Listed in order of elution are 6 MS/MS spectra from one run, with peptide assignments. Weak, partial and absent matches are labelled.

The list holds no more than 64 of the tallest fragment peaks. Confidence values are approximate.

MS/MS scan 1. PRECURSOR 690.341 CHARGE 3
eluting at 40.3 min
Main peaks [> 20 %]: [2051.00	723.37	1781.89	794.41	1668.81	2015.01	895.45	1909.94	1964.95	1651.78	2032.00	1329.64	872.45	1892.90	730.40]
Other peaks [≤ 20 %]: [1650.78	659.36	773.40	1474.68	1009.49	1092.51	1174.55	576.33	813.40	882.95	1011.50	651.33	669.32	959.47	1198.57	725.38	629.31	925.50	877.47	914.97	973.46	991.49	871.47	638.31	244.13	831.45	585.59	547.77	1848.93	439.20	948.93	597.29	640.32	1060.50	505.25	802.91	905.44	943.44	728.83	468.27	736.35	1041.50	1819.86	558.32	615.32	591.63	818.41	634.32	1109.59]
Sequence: SAELN(+0.98)KEVSTNTAM(+15.99)IQTSK, fairly high, 85%
Explained intensity: 42%
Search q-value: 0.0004
Observed mass: 2068.001 Da
Order not shown by the fragments: A2-E3, N5-S9, I15-K19
Peak identities: 505.25: y9++ | 558.32: y5-H2O+ | 576.33: y5+ | 638.31: b12++ | 640.32: y12-NH3++ | 723.37: y6+ | 730.40: y7-CH4SO+ | 794.41: y7+ | 882.95: y16-NH3++ | 895.45: y8+ | 959.47: b9+ | 991.49: y18++ | 1009.49: y9+ | 1060.50: b10+ | 1174.55: b11+ | 1650.78: y15-H2O+ | 1651.78: y15-NH3+ | 1668.81: y15+ | 1781.89: y16+ | 1892.90: y17-H2O+ | 1964.95: y18-NH3+

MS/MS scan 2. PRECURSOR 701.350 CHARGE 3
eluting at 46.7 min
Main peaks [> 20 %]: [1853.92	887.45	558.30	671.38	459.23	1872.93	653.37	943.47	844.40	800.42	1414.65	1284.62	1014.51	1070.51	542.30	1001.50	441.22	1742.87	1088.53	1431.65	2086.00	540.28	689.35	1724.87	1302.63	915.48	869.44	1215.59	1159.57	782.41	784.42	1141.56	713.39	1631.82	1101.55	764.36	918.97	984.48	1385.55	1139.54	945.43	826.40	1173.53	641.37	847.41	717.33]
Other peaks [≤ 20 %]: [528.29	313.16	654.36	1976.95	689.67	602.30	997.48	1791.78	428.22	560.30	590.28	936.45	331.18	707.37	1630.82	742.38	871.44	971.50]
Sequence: TEELNKEVASNSELVQS(-18.01)SR, low, 45%; alternatively TEELNKEVASNSELVQSS(-18.01)R, low, 45%
Observed mass: 2101.028 Da
Peak identities for the first candidate: 313.16: y3-H2O+ | 331.18: y3+ | 441.22: y4-H2O+ | 459.23: y4+ | 540.28: y5-H2O+ | 558.30: y5+ | 653.37: y6-H2O+ | 654.36: y6-NH3+ | 671.38: y6+ | 764.36: b14-NH3++ | 782.41: y7-H2O+ | 800.42: y7+ | 826.40: b7-H2O+ | 844.40: b7+ | 869.44: y8-H2O+ | 887.45: y8+ | 943.47: b8+ | 984.48: y9-NH3+ | 997.48: b9-NH3+ | 1001.50: y9+ | 1014.51: b9+ | 1070.51: y10-H2O+ | 1088.53: y10+ | 1101.55: b10+ | 1141.56: y11-H2O+ | 1159.57: y11+ | 1215.59: b11+ | 1284.62: b12-H2O+ | 1302.63: b12+ | 1414.65: b13-NH3+ | 1431.65: b13+ | 1724.87: y16-H2O+ | 1742.87: y16+ | 1853.92: y17-H2O+

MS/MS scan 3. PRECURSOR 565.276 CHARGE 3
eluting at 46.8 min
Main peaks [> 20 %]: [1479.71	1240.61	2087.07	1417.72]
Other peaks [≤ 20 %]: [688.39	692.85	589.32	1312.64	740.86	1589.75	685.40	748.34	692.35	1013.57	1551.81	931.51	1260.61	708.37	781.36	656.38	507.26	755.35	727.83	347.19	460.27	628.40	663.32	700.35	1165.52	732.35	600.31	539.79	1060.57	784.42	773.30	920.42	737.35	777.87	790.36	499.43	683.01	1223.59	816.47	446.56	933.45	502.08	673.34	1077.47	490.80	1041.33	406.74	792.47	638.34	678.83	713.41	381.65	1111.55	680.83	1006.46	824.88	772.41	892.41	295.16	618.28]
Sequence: D(-18.01)VDAAYM(+15.99)NKVELEAK, low, 45%; alternatively DVD(-18.01)AAYM(+15.99)NKVELEAK, low, 40%
Observed mass: 1692.806 Da
Peak identities for the first candidate: 295.16: y5++ | 347.19: y3+ | 460.27: y4+ | 589.32: y5+ | 688.39: y6+ | 740.86: y13-NH3++ | 816.47: y7+ | 1223.59: y10-NH3+ | 1240.61: y10+ | 1479.71: y13-H2O+

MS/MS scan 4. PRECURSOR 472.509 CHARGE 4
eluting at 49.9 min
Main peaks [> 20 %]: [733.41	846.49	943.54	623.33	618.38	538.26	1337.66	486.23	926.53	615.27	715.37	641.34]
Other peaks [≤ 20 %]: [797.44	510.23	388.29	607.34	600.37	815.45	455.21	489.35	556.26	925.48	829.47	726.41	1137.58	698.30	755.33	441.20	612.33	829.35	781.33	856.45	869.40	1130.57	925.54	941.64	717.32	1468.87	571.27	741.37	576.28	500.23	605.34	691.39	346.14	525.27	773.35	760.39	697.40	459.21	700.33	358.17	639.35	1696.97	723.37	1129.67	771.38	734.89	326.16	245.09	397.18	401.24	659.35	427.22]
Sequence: AAYLQET(-18.01)GKPLDETLKK, very low, 25%; alternatively AAYLQE(-18.01)TGKPLDETLKK, very low, 10%
Observed mass: 1886.007 Da
Peak identities for the first candidate: 388.29: y3+ | 455.21: int(PLDE) | 489.35: y4+ | 556.26: int(PLDET) | 600.37: y5-H2O+ | 618.38: y5+ | 733.41: y6+ | 734.89: y13++ | 741.37: b7-H2O+ | 829.47: y7-NH3+ | 846.49: y7+ | 925.54: y8-H2O+ | 926.53: y8-NH3+ | 943.54: y8+ | 1137.58: b11-NH3+

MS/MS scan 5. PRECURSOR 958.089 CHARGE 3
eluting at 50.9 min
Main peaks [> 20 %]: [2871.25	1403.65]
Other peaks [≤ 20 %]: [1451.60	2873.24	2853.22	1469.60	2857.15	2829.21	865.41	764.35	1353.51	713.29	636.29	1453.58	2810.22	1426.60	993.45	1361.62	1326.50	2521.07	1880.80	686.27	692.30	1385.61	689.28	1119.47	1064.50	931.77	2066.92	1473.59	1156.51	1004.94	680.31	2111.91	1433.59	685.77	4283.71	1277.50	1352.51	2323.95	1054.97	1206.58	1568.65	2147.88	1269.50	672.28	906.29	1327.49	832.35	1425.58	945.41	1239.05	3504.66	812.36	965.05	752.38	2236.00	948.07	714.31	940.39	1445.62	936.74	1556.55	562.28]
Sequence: WM(+15.99)QVSNPEAGETVPGGQAQTGASTESGR, carrying an aluminium ion in place of three protons (+23.958 Da) at an undetermined site, very low, 25%; alternatively W(+15.99)MQVSNPEAGETVPGGQAQTGASTESGR, carrying an aluminium ion in place of three protons (+23.958 Da) at an undetermined site, very low, 10%
Observed mass: 2871.245 Da
Peak identities for the first candidate: 636.29: y6+ | 764.35: y8+ | 865.41: y9+ | 993.45: y10+ | 1064.50: y11+ | 1156.51: y24++ | 1269.50: b11+ | 1352.51: b12-H2O+ | 1353.51: b12-NH3+ | 1403.65: y15+ | 1451.60: b13-H2O+ | 1469.60: b13+ | 2147.88: b21-H2O+ | 2323.95: b23+ | 2521.07: y26-H2O+

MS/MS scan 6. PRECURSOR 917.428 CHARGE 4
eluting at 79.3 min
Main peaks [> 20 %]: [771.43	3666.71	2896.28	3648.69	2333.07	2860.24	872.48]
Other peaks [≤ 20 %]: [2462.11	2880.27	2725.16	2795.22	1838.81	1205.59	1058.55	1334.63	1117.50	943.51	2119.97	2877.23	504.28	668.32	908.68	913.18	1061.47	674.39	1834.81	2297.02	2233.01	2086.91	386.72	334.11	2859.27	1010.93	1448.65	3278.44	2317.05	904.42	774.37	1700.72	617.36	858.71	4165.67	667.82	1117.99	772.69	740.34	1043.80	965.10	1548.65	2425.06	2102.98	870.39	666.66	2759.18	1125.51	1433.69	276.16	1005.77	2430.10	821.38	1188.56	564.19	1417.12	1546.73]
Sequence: KNHEEEMKEFSNQVVGQVNVEMDATPGIDLTR plus a sodium ion in place of a proton (+21.982 Da), site not determined, low, 40%
Observed mass: 3665.683 Da
Peak identities: 276.16: y2+ | 504.28: y4+ | 617.36: y5+ | 674.39: y6+ | 771.43: y7+ | 870.39: b22+++ | 872.48: y8+ | 913.18: precursor-NH3++++ | 943.51: y9+ | 1058.55: y10+ | 1125.51: b19++ | 1448.65: b25++ | 1834.81: b15-NH3+ | 2233.01: b19-NH3+ | 2795.22: b24+ | 2896.28: b25+ | 3278.44: b29+ | 3666.71: precursor+

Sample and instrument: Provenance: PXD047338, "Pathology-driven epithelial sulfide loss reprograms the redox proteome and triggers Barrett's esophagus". The analysed material came from Homo sapiens. Recorded for this sample: material: esophageal biopsy. For digestion, trypsin was used. Acquisition instrument: timsTOF Pro 2.